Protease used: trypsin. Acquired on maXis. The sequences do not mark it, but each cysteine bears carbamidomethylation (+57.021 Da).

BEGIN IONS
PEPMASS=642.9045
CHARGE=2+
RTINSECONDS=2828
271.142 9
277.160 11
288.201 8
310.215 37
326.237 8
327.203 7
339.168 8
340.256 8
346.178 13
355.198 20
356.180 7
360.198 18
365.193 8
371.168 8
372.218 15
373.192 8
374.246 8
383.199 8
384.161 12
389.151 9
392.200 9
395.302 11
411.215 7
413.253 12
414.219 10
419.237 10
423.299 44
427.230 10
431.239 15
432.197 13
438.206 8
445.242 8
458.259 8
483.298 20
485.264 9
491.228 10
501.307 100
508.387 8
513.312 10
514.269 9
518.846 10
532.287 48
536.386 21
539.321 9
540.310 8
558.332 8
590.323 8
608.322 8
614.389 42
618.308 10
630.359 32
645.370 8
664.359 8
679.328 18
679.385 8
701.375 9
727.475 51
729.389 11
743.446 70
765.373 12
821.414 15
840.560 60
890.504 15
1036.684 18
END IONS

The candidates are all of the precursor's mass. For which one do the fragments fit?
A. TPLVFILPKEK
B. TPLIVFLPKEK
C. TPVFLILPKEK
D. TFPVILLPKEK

The answer is D, TFPVILLPKEK. Ion types: b and y; matched: 4 for A, 2 for B, 6 for C and 9 for D.

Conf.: 99%
Annotated peaks: internal-PVI (310.215), b3 (346.178), internal-PKE (355.198), internal-PVIL (423.299), b4-H2O (427.230), b4 (445.242), y4-H2O (483.298), y4 (501.307), y9++ (518.846), internal-PVILL (536.386), b5 (558.332), y5 (614.389), y6 (727.475), y7 (840.560), y9 (1036.684)